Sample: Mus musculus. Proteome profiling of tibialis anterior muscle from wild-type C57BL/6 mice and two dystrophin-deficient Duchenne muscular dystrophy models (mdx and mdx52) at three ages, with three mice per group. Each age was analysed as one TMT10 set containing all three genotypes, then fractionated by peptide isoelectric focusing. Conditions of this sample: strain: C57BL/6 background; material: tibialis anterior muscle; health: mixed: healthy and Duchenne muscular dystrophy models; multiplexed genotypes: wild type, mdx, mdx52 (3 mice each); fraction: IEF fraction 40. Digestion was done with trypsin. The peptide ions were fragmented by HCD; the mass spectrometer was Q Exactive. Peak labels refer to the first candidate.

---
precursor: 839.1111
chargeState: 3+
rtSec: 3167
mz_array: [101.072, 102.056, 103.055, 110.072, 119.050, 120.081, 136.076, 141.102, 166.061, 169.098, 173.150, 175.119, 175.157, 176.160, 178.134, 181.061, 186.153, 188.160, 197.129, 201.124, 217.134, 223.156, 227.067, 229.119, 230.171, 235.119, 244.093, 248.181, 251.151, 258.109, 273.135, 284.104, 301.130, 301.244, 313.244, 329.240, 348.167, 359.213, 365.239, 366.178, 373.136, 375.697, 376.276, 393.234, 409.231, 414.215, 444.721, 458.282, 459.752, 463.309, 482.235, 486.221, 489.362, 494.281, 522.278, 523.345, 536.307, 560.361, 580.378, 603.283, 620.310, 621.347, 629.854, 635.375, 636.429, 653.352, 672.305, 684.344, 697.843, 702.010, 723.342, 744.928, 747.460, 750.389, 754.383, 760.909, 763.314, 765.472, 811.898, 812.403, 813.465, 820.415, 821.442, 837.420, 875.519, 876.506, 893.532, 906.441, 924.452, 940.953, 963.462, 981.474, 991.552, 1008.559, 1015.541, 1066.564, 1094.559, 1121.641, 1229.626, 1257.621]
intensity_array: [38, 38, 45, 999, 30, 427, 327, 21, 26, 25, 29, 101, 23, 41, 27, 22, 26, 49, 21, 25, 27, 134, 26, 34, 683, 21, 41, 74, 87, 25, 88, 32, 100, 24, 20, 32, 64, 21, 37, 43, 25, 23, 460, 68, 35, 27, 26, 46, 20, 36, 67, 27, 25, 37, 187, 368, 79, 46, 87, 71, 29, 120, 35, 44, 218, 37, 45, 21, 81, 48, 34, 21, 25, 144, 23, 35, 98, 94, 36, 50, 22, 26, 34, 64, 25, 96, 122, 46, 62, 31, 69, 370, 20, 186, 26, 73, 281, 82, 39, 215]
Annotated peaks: 110.072 imm H; 230.171 cleaved tag; 376.276 y1; 120.081 imm F; 981.474 b7; 523.345 y2; 136.076 imm Y; 1094.559 b8; 636.429 y3; 1257.621 b9; 522.278 b2; 1008.559 y6; 750.389 b4; 223.156 HI-CO internal; 893.532 y5; 621.347 b3; 301.130 YH internal; 876.506 y5-NH3; 765.472 y4; 273.135 YH-CO internal; 251.151 HI internal; 1121.641 y7; 697.843 b10 2+; 1066.564 a8; 963.462 b7-H2O; 393.234 b1; 837.420 b5; 924.452 b6; 812.403 b12 2+ 13C; 906.441 b6-H2O; 366.178 HID internal; 244.093 DQ internal; 1229.626 a9; 101.072 imm Q; 102.056 imm E; 365.239 a1; 494.281 a2; 811.898 b12 2+; 629.854 y8 2+; 229.119 EV internal; 414.215 LYH internal; 486.221 IDQE internal; 373.136 DQE internal; 747.460 y4-H2O; 201.124 EV-CO internal; 258.109 QE internal; 875.519 y5-H2O; 754.383 b11 2+
Best match: (+229.16)-YEVESSGLYHIDQEIFK(+229.16), probability 99%
PTMs: a TMT 6/10/11-plex tag on the N-terminus and a TMT 6/10/11-plex tag on K17
Molecular formula: C110[13C]8H177N23[15N]2O35
Monoisotopic mass: 2514.3048 Da
Error: +2.6 ppm
Explained intensity: 78%
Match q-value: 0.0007
Source protein: Alpha-2,8-sialyltransferase 8E (St8sia5, P70126)